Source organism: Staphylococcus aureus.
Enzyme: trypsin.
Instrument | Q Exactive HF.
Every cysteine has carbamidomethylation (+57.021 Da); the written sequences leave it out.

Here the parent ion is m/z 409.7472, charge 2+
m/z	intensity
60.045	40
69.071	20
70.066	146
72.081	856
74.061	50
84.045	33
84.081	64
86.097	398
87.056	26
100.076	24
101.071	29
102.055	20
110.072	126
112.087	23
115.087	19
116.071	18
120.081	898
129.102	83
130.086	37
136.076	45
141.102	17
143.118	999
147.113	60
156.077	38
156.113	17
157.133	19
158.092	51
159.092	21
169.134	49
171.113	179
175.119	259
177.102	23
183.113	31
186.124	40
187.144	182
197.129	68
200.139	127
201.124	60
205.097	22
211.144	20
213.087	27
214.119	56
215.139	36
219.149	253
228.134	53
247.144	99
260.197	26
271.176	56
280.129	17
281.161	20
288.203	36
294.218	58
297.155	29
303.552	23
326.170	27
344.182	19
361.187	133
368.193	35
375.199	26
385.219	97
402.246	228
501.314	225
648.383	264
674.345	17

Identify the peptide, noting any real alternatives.
AVFVNIR
Probability: 0.99

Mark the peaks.
72.081,immonium V
86.097,immonium L/I
87.056,immonium N
112.087,immonium R-NH3
120.081,immonium F
143.118,a2
158.092,y1-NH3
171.113,b2
175.119,y1
186.124,VN-CO internal
200.139,NI-CO internal
214.119,VN internal
219.149,VF-CO internal
228.134,NI internal
247.144,VF internal
271.176,y2-NH3
288.203,y2
361.187,FVN internal
385.219,y3-NH3
402.246,y3
501.314,y4
648.383,y5

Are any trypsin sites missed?
Missed sites: 0.

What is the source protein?
Class I SAM-dependent rRNA methyltransferase (GQX37_03435, A0A850FWT4), residues 383 to 389 (shared; other genes: 11).

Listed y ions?
y1, y2, y3, y4 and y5.

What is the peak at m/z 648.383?
Assignment for m/z 648.383: y5, i.e. the last 5 residues (FVNIR), charge 1+.